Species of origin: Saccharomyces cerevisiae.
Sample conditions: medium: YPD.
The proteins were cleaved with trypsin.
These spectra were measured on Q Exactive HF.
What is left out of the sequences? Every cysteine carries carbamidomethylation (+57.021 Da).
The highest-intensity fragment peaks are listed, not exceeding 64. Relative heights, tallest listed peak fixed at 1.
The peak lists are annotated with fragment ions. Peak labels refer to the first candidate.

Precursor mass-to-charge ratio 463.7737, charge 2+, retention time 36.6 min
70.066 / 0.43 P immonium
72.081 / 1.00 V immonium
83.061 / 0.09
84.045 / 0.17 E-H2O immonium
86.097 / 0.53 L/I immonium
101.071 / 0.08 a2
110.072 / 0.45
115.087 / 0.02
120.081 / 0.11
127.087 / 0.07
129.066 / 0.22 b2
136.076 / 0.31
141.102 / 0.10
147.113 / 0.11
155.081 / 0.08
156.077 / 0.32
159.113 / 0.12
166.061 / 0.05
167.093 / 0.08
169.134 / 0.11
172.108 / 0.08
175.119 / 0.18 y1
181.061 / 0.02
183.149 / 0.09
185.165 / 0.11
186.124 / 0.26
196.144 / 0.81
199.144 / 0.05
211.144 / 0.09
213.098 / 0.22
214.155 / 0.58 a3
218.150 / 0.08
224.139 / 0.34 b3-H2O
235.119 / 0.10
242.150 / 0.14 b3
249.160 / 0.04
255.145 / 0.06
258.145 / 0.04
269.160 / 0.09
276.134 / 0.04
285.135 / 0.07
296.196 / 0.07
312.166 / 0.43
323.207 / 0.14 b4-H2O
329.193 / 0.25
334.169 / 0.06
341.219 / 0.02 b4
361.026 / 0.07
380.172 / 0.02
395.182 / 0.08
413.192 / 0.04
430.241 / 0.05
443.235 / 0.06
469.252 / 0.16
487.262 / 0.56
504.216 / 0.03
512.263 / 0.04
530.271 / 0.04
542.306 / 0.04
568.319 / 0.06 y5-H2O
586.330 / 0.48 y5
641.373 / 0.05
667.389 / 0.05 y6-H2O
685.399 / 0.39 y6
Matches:
1) GALVKPEGR, 0.95
Modifications: none | Monoisotopic mass: 925.5345 Da | Matched intensity: 43% | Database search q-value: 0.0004 | Neutral mass: 925.533 Da